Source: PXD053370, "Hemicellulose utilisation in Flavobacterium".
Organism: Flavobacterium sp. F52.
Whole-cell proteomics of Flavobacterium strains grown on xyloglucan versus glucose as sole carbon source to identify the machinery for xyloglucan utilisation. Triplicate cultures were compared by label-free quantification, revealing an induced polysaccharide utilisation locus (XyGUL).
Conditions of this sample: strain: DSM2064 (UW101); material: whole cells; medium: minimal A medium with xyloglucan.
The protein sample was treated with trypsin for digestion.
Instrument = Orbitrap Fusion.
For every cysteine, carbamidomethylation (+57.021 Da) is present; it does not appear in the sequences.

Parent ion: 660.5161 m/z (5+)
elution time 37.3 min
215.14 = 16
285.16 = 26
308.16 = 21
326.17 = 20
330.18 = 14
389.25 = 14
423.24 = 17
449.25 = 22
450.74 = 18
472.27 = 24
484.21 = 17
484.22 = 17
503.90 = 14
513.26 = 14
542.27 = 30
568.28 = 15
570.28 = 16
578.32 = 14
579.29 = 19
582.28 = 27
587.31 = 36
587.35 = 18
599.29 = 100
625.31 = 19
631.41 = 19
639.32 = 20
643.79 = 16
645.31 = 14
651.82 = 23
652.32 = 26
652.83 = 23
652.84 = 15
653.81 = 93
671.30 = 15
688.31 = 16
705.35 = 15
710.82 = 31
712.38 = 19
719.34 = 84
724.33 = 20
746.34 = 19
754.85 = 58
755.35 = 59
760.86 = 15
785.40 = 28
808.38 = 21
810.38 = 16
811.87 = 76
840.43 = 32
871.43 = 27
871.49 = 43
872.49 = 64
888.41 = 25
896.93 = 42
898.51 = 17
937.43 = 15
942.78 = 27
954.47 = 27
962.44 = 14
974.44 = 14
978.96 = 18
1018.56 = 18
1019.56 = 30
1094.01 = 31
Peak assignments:
- a(2), 215.14
- GLN internal, 285.16
- b(3)-H2O, 326.17
- y(9)++, 513.26
- y(16)+++, 579.29
- y(5), 599.29
- y(11)++, 625.31
- y(12)-NH3++, 645.31
- y(12)++, 653.81
- y(13)-NH3++, 710.82
- y(6), 712.38
- y(13)++, 719.34
- y(14)-NH3++, 746.34
- y(14)++, 754.85
- y(14)++ iso1, 755.35
- y(15)++, 811.87
- y(7), 840.43
- y(17)-NH3++, 888.41
- y(17)++, 896.93
- y(8)-NH3, 937.43
- y(26)+++, 942.78
- y(8), 954.47
Best match: EITEGSIFHVETYGLNAMGSHANQLSAHER 90%
Elemental formula: C141H216N42O48S
Calculated monoisotopic mass: 3297.5473 Da
Intensity explained: 48%
Bond coverage: 13 of 29
Precursor neutral mass: 3297.544 Da
Stretches of unproven order: E1-E4, G5-Y13, S20-H21, S26-R30